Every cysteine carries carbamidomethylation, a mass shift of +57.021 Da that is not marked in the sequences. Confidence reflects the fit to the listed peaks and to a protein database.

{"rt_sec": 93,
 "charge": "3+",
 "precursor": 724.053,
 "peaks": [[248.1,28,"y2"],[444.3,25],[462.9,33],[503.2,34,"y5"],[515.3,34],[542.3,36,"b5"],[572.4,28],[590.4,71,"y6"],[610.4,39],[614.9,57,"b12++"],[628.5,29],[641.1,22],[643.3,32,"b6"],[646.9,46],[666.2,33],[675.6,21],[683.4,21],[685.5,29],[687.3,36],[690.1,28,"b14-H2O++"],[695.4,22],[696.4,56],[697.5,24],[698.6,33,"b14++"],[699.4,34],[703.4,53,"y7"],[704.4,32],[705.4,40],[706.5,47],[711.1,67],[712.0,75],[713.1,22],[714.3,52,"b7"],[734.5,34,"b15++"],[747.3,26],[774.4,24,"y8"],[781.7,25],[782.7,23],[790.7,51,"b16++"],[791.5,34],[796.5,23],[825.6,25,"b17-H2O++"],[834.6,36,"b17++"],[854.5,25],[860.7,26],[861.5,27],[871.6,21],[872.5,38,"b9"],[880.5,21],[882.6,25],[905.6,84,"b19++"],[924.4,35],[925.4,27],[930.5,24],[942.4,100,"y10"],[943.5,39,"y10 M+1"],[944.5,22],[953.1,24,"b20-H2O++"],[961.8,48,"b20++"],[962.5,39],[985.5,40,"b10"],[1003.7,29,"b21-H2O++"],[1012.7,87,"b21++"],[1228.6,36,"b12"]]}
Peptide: IVDTLTASALNEPAALSAALTQ [very strong, 99%]
Modified residues: none
Formula: C94H160N24O34
Calculated monoisotopic mass: 2169.1529 Da
Explained intensity: 47%
Bonds covered: 13 of 21
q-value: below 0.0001
Order not fixed by the main ion series: I1-L5, S8-A9, N11-E12, P13-A14

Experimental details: Digestion: trypsin. Measurements were performed with LTQ Orbitrap Velos as the instrument. Fragment masses are of low resolution, good to about 0.5 m/z.